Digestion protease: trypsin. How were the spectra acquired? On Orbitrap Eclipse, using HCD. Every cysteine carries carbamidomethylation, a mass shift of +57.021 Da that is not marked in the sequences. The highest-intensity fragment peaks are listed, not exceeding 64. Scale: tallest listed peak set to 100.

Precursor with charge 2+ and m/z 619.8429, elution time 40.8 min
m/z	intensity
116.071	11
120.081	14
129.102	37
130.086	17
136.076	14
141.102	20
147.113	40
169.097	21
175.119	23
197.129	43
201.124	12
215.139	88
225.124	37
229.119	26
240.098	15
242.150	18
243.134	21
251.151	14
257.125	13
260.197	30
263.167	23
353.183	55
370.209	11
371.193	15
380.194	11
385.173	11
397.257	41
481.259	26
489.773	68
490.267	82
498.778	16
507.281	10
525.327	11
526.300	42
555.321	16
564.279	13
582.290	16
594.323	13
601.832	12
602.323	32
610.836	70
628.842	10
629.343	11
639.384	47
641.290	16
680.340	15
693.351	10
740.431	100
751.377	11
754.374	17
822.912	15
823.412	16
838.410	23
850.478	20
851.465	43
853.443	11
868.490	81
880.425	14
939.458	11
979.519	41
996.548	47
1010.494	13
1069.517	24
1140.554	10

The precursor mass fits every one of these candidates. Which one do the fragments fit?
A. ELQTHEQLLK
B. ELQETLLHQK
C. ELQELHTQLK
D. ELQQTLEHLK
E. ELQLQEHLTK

Candidate D. Count of matched b and y ions: 8 for A, 7 for B, 8 for C, 12 for D and 7 for E.

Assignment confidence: 99%
Assignments:
147.11	y1 +K
260.20	y2 +L
397.26	y3 +H
526.30	y4 +E
639.38	y5 +L
740.43	y6 +T
868.49	y7 +Q
996.55	y8 +Q
498.78	y8²⁺
555.32	y9²⁺ +L
243.13	b2 +EL
371.19	b3 +Q
129.10	y1-H2O
130.09	y1-NH3
850.48	y7-H2O
851.47	y7-NH3
979.52	y8-NH3
489.77	y8-H2O²⁺
490.27	y8-NH3²⁺
225.12	b2-H2O
353.18	b3-H2O
582.29	b5-H2O
215.14	a2
610.84	p-H2O²⁺
242.15	internal LQ
251.15	internal HL
257.13	internal QQ
370.21	internal LQQ
380.19	internal LEH
Probable co-eluting peptide: IDATSASM[Oxidation]LASR, charge 2, m/z 619.81; its peaks: y1 175.12, b2 229.12, y6 680.34, y7 751.38, y8 838.41, y9 939.46, y10 1010.49